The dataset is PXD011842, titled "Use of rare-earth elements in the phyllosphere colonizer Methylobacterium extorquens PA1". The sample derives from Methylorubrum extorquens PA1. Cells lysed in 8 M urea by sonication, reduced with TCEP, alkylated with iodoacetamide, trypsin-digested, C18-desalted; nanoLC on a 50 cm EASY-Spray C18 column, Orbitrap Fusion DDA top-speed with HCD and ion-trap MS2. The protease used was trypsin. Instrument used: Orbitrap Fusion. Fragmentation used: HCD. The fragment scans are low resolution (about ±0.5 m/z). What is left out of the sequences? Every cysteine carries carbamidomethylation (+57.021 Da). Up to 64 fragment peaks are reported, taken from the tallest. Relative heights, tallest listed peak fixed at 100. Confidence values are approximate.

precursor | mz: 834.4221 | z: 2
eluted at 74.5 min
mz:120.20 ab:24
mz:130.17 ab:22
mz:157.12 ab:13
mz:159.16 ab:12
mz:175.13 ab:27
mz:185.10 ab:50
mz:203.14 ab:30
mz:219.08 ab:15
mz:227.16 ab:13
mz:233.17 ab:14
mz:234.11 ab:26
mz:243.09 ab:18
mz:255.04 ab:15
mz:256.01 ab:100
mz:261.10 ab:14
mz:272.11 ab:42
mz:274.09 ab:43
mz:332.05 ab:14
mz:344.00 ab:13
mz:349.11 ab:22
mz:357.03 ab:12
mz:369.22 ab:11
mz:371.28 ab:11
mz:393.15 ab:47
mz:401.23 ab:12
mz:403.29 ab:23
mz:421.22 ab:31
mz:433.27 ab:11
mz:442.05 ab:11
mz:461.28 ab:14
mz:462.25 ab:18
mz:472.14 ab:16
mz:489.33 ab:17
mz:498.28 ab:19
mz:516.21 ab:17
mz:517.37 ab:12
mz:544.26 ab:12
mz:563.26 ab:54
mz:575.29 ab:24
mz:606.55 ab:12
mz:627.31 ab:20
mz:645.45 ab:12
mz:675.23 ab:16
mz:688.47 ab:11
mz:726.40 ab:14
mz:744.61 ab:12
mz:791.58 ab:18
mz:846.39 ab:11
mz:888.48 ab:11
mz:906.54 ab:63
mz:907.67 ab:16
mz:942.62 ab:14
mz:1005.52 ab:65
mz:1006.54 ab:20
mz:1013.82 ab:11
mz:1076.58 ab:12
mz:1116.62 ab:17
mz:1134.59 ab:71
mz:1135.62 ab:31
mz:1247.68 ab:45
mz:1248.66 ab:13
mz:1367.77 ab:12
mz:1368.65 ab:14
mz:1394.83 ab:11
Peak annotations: 120.20 [Imm-F], 130.17 [y1-17], 175.13 [a2], 185.10 [b2-18], 203.14 [b2], 234.11 [y2], 256.01 [b3-18], 274.09 [b3], 349.11 [y3], 393.15 [a4], 403.29 [b4-18], 421.22 [b4], 462.25 [y4], 516.21 [b5-18], 563.26 [y5], 645.45 [b6-18 or y6-17], 791.58 [y7], 888.48 [y8-18], 906.54 [y8], 907.67 [y8 M+1], 1005.52 [y9], 1116.62 [y10-18], 1134.59 [y10], 1135.62 [y10 M+1], 1247.68 [y11], 1248.66 [y11 M+1], 1394.83 [y12]
Ranking:
* TTAFLEVDEVTLDSK	high
Formula: C73H118N16O28
Monoisotopic mass: 1666.8301 Da
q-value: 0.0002
Measured neutral mass: 1666.830 Da
Order taken from the database: E9-V10, S14-K15